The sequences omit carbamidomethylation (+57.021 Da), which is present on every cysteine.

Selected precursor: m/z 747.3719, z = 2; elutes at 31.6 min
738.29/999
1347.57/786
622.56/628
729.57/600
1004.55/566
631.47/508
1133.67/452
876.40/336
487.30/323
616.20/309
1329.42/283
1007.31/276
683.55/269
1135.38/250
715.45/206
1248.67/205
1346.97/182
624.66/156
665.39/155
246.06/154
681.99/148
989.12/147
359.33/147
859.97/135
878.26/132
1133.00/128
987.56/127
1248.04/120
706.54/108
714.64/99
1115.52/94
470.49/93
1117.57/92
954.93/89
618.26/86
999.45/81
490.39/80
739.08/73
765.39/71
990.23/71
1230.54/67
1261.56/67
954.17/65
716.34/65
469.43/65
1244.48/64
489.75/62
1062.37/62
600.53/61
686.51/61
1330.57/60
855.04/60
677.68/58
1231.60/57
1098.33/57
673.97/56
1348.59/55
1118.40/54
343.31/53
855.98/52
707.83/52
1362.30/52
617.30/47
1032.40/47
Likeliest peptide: MTQEQM(ox)LEQIVK
Estimated probability: 0.99
Modifications: oxidation on M6
Calculated monoisotopic mass: 1492.7266 Da
Share of listed intensity explained: 66%
Backbone bonds with an ion: 11 of 11
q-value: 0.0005
Source protein: Diol dehydratase small subunit (pduE, A0A1F2PGS5)
Species: Acetobacterium wieringae
Neutral mass: 1492.729 Da
Peak assignments:
| m/z | ion |
|---|---|
| 246.06 | y2+ |
| 359.33 | y3+ |
| 487.30 | y4+ |
| 490.39 | b4+ |
| 616.20 | y5+ |
| 617.30 | y5+ M+1 |
| 618.26 | b5+ |
| 631.47 | y10++ |
| 681.99 | y11++ |
| 729.57 | y6+ |
| 738.29 | parent-H2O++ |
| 765.39 | b6+ |
| 876.40 | y7+ |
| 878.26 | b7+ |
| 987.56 | y8-NH3+ |
| 1004.55 | y8+ |
| 1007.31 | b8+ |
| 1115.52 | y9-H2O+ |
| 1117.57 | b9-H2O+ |
| 1133.67 | y9+ |
| 1135.38 | b9+ |
| 1230.54 | b10-H2O+ |
| 1244.48 | y10-NH3+ |
| 1248.67 | b10+ |
| 1261.56 | y10+ |
| 1329.42 | b11-H2O+ |
| 1347.57 | b11+ |
| 1348.59 | b11+ M+1 |

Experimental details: Species in the dataset: Acetobacterium wieringae and Anaerotignum neopropionicum DSM 3847. Recorded for this sample: strain: Acetobacterium wieringae strain JM + Anaerotignum neopropionicum DSM 3847; material: cell pellet; treatment: carbon monoxide with 20 mM acetate; medium: basal medium with 1 mM formate, 0.1 g/L yeast extract, 20 mM acetate, CO/N2/CO2 (50:30:20) headspace; time: day 15; extract: SDS lysate, in-gel trypsin digest; fraction: gel slice 3. The proteins underwent trypsin digestion. MS instrument: LTQ Orbitrap | fragmentation: CID. Fragment m/z values are accurate only to about 0.5.